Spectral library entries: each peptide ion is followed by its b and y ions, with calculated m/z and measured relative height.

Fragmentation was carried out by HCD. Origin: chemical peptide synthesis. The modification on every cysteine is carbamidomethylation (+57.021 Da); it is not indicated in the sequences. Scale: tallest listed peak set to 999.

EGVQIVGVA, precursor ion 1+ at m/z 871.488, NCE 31
187.071, 150 <b2>
189.123, 30 <y2>
246.145, 30 <y3>
286.140, 470 <b3>
345.213, 70 <y4>
414.198, 999 <b4>
458.297, 40 <y5>
527.282, 749 <b5>
586.356, 30 <y6>
626.351, 210 <b6>
683.372, 320 <b7>
782.441, 80 <b8>

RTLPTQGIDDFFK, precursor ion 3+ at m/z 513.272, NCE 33
147.113, 90 <y1>
234.650, 30 <b4++>
258.156, 60 <b2>
294.181, 180 <y2>
371.240, 999 <b3>
377.714, 40 <b7++>
441.250, 130 <y3>
556.277, 130 <y4>
569.341, 230 <b5>
671.304, 350 <y5>
697.399, 50 <b6>
754.421, 170 <b7>
784.388, 80 <y6>
841.409, 440 <y7>
969.468, 30 <y8>
1070.515, 20 <y9>

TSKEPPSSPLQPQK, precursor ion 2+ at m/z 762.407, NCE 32
147.113, 30 <y1>
189.087, 30 <b2>
275.171, 20 <y2>
317.182, 140 <b3>
372.224, 330 <y3>
446.225, 539 <b4>
491.272, 40 <y9++>
500.283, 30 <y4>
539.798, 390 <y10++>
543.277, 20 <b5>
668.367, 30 <y12++>
689.354, 20 <b13++>
710.420, 130 <y6>
797.452, 40 <y7>
814.394, 20 <b8>
884.484, 60 <y8>
981.536, 160 <y9>
1078.589, 999 <y10>
1152.589, 70 <b11>
1207.632, 70 <y11>

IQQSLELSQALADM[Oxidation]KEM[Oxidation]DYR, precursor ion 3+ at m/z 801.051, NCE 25
175.119, 10 <y1>
242.150, 639 <b2>
338.182, 180 <y2>
370.208, 140 <b3>
457.241, 50 <b4>
502.712, 20 <y7++>
560.226, 10 <y8++>
570.325, 40 <b5>
595.744, 20 <y9++>
652.286, 20 <y10++>
687.805, 30 <y11++>
699.367, 20 <b6>
729.287, 20 <y5>
751.834, 40 <y12++>
795.350, 230 <y13++>
812.451, 20 <b7>
851.892, 200 <y14++>
916.414, 310 <y15++>
972.956, 180 <y16++>
1004.418, 30 <y7>
1016.472, 509 <y17++>
1032.485, 20 <b18++>
1080.501, 999 <y18++>
1119.445, 20 <y8>
1144.530, 30 <y19++>
1190.482, 30 <y9>
1303.566, 10 <y10>

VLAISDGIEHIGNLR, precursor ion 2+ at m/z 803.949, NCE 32
175.119, 80 <y1>
213.160, 629 <b2>
284.197, 749 <b3>
288.203, 30 <y2>
397.281, 40 <b4>
402.246, 20 <y3>
419.730, 20 <y7++>
459.267, 310 <y4>
484.313, 10 <b5>
504.783, 140 <y9++>
562.296, 60 <y10++>
572.352, 170 <y5>
599.340, 20 <b6>
605.812, 230 <y11++>
656.361, 40 <b7>
662.354, 180 <y12++>
697.873, 330 <y13++>
709.410, 320 <y6>
754.415, 110 <y14++>
838.453, 360 <y7>
951.537, 80 <y8>
1008.559, 500 <y9>
1035.547, 60 <b10>
1123.585, 270 <y10>
1148.631, 40 <b11>
1210.617, 999 <y11>
1323.702, 220 <y12>
1394.739, 270 <y13>

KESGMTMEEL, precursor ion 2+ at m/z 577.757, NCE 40
132.102, 999 <y1>
258.145, 147 <b2>
261.145, 32 <y2>
345.177, 63 <b3>
390.187, 11 <y3>
402.198, 63 <b4>
533.239, 179 <b5>
634.286, 252 <b6>
765.327, 158 <b7>
894.370, 95 <b8>
1023.412, 21 <b9>

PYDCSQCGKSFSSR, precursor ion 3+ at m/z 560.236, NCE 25
175.119, 10 <y1>
261.123, 140 <b2>
349.183, 30 <y3>
376.150, 70 <b3>
464.719, 40 <y8++>
496.251, 40 <y4>
528.748, 30 <y9++>
536.181, 20 <b4>
572.264, 90 <y10++>
583.283, 170 <y5>
592.229, 20 <b10++>
623.213, 10 <b5>
652.280, 230 <y11++>
709.793, 999 <y12++>
751.272, 20 <b6>
768.400, 50 <y7>
791.325, 719 <y13++>
928.431, 40 <y8>
968.324, 10 <b8>

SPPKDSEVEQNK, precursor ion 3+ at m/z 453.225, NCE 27
147.113, 20 <y1>
185.092, 160 <b2>
261.156, 40 <y2>
309.166, 30 <y5++>
389.214, 30 <y3>
518.257, 150 <y4>
538.765, 70 <y9++>
587.291, 999 <y10++>
617.325, 130 <y5>
635.817, 80 <y11++>
741.341, 90 <b7>
833.400, 30 <y7>
948.427, 120 <y8>

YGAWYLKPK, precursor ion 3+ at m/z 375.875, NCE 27
147.113, 320 <y1>
221.092, 140 <b2>
244.166, 819 <y2>
292.129, 60 <b3>
324.708, 50 <y5++>
372.261, 370 <y3>
417.747, 400 <y6++>
453.266, 120 <y7++>
478.208, 130 <b4>
481.777, 430 <y8++>
485.345, 649 <y4>
641.272, 20 <b5>
648.408, 999 <y5>
834.487, 240 <y6>

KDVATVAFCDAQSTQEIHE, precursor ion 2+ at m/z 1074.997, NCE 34
148.060, 40 <y1>
244.129, 350 <b2>
285.119, 999 <y2>
343.198, 360 <b3>
398.203, 200 <y3>
414.235, 200 <b4>
515.282, 150 <b5>
527.246, 90 <y4>
614.351, 240 <b6>
655.305, 40 <y5>
685.388, 130 <b7>
756.352, 110 <y6>
832.456, 90 <b8>
843.384, 130 <y7>
1042.480, 110 <y9>
1107.514, 60 <b10>
1157.507, 100 <y10>
1317.538, 90 <y11>
1535.643, 40 <y13>